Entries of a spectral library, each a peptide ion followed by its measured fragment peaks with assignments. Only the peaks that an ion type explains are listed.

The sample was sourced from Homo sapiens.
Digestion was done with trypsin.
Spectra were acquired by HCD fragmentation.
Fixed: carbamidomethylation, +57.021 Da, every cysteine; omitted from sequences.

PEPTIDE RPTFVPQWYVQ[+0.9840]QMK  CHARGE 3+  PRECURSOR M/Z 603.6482
226.1187 Th, 256 <internal PQ>
389.1877 Th, 76 <y3-NH3>
406.2124 Th, 84 <y3>
474.2833 Th, 68 <a4>
502.2777 Th, 286 <b4>
506.7729 Th, 65 <b8^2>
535.2534 Th, 183 <y4>
573.3541 Th, 370 <a5>
596.2772 Th, 102 <y9-NH3^2>
601.3455 Th, 1000 <b5>
634.3212 Th, 374 <y5>
797.3795 Th, 430 <y6>
817.9099 Th, 94 <y13-H2O^2>
826.4554 Th, 583 <b7>
983.4640 Th, 468 <y7>
1012.5334 Th, 110 <b8>
1094.5007 Th, 66 <y8-NH3>
1208.5771 Th, 65 <y9>
P(correct): 0.95

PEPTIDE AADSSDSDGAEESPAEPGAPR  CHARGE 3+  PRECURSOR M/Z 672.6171
115.0866 Th, 247 <a2>
143.0811 Th, 259 <b2>
175.0714 Th, 49 <internal SS>
203.0660 Th, 120 <internal DS>
249.1446 Th, 104 <y5^2>
258.1075 Th, 208 <b3>
272.1694 Th, 121 <y2>
317.1426 Th, 24 <a4>
345.1390 Th, 24 <b4>
405.1227 Th, 49 <internal DSSD>
432.1700 Th, 26 <b5>
432.2220 Th, 40 <y9-H2O^2>
497.2814 Th, 1000 <y5>
626.3239 Th, 123 <y6>
682.8048 Th, 30 <y14-H2O^2>
697.3610 Th, 163 <y7>
726.3212 Th, 50 <y15-H2O^2>
784.3333 Th, 33 <y16-NH3^2>
794.4159 Th, 83 <y8>
863.4371 Th, 29 <y9-H2O>
928.8803 Th, 30 <y19-NH3^2>
992.4754 Th, 278 <y10-H2O>
1010.4882 Th, 37 <y10>
1121.5229 Th, 115 <y11-H2O>
1139.5356 Th, 77 <y11>
P(correct): 0.99

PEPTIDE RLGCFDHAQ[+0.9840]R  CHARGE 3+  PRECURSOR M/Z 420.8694
209.1039 Th, 59 <internal HA>
256.6323 Th, 603 <y4^2>
304.1609 Th, 292 <y2>
327.2134 Th, 211 <b3>
375.1986 Th, 969 <y3>
414.8652 Th, 644 <precursor-H2O^3>
435.1949 Th, 70 <b7-NH3^2>
443.7065 Th, 266 <b7^2>
459.2499 Th, 361 <a4>
487.2476 Th, 587 <b4>
512.2595 Th, 647 <y4>
543.7446 Th, 79 <b9^2>
606.3215 Th, 140 <a5>
627.2817 Th, 294 <y5>
634.3123 Th, 255 <b5>
732.3183 Th, 148 <b6-NH3>
749.3380 Th, 1000 <b6>
774.3547 Th, 60 <y6>
P(correct): 0.99